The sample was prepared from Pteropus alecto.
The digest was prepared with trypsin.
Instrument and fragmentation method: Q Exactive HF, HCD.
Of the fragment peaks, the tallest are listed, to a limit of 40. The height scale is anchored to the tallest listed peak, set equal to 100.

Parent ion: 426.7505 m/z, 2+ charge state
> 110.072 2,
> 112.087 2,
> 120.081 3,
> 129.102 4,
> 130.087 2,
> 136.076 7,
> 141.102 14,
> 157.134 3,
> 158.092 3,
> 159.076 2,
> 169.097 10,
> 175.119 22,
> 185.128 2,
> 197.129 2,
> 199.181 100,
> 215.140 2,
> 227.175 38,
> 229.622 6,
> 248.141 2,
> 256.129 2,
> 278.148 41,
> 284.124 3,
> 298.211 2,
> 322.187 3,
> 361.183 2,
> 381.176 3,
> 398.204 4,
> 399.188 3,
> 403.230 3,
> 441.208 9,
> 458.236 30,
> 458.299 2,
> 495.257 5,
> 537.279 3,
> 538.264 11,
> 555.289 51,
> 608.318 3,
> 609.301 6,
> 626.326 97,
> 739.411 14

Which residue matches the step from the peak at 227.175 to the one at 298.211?
Observed difference: 71.036. Matching residue: alanine (A). Residue mass: 71.037.

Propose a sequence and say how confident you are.
IIAPPE[+57.0215]R, probability 90%

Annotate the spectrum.
175.12 y1 | 361.18 y2 | 458.24 y3 | 555.29 y4 | 278.15 y4(2+) | 626.33 y5 | 739.41 y6 | 227.18 b2 | 298.21 b3 | 158.09 y1-NH3 | 441.21 y3-NH3 | 537.28 y4-H2O | 538.26 y4-NH3 | 608.32 y5-H2O | 609.30 y5-NH3 | 199.18 a2 | 141.10 internal AP-CO | 157.13 internal IA-CO | 169.10 internal AP | 185.13 internal IA | 256.13 internal PE[+57.0215]-CO | 284.12 internal PE[+57.0215] | 381.18 internal PPE[+57.0215] | 112.09 immonium R-NH3

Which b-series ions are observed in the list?
b2 and b3.